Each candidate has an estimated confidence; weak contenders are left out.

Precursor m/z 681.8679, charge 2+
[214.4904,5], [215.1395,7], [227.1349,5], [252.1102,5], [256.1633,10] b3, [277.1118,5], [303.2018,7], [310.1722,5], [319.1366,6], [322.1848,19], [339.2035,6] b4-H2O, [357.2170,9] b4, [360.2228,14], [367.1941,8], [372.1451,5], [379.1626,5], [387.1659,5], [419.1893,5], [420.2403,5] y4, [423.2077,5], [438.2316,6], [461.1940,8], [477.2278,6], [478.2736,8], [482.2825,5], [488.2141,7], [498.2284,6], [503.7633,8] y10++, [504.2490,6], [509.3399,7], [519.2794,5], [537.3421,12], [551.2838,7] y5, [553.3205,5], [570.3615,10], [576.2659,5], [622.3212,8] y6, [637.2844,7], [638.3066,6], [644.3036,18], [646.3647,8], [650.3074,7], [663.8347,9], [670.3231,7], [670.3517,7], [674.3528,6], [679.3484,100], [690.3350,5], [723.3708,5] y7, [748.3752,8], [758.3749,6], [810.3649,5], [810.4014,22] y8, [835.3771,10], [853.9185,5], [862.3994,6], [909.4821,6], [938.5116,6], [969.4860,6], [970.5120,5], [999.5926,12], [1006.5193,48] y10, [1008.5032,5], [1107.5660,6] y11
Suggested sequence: LAATPVSTAMTTAK
P(correct): 99%
Modifications: none
Monoisotopic mass: 1361.7225 Da
Matched intensity: 22%
Bond coverage: 7 of 13
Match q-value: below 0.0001
Neutral mass: 1361.721 Da
Residues the ladder does not order: L1-A3, P5-V6, T11-K14

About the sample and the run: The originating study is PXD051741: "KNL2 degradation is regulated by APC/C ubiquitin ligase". Organism: Arabidopsis thaliana. Sample conditions: extract: IgG bead affinity purification, in-gel tryptic digest. Proteins were cut into peptides with trypsin. Source instrument: maXis.